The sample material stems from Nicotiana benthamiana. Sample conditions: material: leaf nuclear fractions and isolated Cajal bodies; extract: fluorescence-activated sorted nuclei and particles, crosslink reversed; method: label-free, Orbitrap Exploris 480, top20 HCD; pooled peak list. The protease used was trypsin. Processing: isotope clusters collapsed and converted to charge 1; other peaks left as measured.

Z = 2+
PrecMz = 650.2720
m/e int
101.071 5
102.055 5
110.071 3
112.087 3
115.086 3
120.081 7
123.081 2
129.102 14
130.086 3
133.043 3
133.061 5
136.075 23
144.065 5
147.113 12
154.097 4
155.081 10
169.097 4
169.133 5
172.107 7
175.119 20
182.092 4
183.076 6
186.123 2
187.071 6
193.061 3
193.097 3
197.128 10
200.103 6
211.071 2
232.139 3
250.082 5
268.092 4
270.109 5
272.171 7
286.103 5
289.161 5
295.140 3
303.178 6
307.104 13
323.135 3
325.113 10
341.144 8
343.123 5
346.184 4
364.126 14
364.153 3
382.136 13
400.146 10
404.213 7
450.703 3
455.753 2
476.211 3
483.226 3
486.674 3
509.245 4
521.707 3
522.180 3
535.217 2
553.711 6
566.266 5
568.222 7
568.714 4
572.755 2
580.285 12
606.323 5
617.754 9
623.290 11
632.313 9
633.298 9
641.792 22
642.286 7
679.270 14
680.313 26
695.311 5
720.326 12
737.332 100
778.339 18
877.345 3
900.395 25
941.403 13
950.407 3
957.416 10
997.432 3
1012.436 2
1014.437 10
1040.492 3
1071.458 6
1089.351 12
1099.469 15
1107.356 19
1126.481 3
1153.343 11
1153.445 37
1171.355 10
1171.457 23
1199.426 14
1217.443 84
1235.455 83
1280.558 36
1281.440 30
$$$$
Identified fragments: 175.119 is y1 | 232.139 is y2 | 289.161 is y3 | 346.184 is y4 | 509.245 is y5 | 566.266 is y6 | 623.290 is y7 | 680.313 is y8 | 737.332 is y9 | 900.395 is y10 | 450.703 is y10++ | 957.416 is y11 | 1014.437 is y12 | 1071.458 is y13 | 286.103 is b3 | 343.123 is b4 | 400.146 is b5 | 211.071 is b2-H2O | 268.092 is b3-H2O | 325.113 is b4-H2O | 382.136 is b5-H2O | 144.065 is a1 | 102.055 is imm. E | 112.087 is imm. R-NH3 | 136.075 is imm. Y
Candidate peptides:
* [Acetyl]-EGGGGYGGGGYGGGR (fair, 70%)
* another sequence or form (speculative, 30%)